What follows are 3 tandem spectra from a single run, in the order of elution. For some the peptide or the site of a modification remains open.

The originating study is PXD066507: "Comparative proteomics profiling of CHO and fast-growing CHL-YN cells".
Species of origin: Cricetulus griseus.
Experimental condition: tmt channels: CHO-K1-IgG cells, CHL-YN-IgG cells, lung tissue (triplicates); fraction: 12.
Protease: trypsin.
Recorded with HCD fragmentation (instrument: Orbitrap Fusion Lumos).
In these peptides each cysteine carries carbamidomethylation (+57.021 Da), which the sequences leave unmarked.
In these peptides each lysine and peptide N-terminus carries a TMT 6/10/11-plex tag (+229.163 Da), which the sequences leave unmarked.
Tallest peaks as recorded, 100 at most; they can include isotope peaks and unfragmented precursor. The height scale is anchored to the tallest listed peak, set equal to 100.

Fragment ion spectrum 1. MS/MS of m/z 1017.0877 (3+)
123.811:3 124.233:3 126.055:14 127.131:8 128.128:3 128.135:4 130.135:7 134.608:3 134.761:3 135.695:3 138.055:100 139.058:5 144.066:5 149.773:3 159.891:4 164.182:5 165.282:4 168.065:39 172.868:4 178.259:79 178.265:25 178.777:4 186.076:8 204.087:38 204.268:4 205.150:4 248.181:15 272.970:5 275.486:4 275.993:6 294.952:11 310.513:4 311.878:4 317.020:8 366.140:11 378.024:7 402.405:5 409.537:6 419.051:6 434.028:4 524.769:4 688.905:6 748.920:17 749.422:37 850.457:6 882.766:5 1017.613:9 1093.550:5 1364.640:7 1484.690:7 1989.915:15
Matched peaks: none made
Top candidate: no confident match

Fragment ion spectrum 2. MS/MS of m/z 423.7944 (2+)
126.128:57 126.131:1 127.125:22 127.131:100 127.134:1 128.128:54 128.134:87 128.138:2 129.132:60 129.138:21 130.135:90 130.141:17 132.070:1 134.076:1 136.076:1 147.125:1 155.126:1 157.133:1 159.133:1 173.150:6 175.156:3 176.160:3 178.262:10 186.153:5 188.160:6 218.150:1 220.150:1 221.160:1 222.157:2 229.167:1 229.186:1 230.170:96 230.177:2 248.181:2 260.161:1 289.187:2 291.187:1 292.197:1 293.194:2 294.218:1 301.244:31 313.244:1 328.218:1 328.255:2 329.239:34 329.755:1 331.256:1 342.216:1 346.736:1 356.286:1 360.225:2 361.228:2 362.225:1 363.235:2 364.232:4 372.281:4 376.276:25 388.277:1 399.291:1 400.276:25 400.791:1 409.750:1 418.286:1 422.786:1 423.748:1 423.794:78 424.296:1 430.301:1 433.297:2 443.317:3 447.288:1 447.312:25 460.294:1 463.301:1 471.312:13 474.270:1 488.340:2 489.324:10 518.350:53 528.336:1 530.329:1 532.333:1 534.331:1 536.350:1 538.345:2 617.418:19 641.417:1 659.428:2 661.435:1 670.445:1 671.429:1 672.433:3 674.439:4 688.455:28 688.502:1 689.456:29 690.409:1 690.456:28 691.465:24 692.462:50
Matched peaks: none made
Top candidate: no peptide assigned

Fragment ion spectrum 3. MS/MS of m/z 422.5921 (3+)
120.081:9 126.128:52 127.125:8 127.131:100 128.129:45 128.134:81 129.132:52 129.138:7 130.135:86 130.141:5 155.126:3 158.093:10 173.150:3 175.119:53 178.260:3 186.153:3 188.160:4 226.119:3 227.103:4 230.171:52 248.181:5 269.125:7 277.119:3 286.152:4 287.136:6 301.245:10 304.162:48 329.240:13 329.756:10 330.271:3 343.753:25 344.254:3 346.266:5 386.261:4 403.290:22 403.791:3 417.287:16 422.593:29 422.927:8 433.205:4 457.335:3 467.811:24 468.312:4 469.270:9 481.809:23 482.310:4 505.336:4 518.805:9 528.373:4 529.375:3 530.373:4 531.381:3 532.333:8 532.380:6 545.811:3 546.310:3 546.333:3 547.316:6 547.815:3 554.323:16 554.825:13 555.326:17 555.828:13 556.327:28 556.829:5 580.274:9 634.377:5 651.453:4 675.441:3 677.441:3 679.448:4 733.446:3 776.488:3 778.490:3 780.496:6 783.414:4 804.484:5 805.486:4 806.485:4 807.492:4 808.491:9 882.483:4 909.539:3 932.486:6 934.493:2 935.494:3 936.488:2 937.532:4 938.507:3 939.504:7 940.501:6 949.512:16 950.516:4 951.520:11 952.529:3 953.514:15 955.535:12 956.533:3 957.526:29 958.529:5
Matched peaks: none made
Top candidate: no reliable match